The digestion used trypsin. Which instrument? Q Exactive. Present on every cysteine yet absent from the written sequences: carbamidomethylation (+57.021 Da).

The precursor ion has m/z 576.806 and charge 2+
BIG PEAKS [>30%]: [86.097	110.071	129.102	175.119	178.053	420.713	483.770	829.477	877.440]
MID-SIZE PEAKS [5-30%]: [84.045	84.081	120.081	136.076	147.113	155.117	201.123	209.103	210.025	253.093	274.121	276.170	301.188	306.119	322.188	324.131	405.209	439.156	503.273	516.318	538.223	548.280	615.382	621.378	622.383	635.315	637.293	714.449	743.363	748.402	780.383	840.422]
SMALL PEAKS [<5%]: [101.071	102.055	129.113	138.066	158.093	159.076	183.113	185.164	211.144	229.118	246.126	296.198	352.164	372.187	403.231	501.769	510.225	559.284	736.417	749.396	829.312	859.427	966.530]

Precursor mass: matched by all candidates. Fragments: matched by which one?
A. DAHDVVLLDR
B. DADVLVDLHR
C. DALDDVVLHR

A, peptide DAHDVVLLDR. In terms of matched b and y ions, the counts are 12 for A, 3 for B and 3 for C.

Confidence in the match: 99%
Matched peaks: 86.097 -> imm L/I, 110.071 -> imm H, 129.113 -> imm R, 158.093 -> y1-NH3, 159.076 -> a2, 175.119 -> y1, 201.123 -> internal LD-CO, 209.103 -> internal AH, 229.118 -> internal LD, 253.093 -> internal HD, 306.119 -> b3-H2O, 324.131 -> b3, 352.164 -> internal HDV, 403.231 -> y3, 439.156 -> b4, 483.770 -> y8++, 516.318 -> y4, 538.223 -> b5, 615.382 -> y5, 637.293 -> b6, 714.449 -> y6, 829.477 -> y7, 966.530 -> y8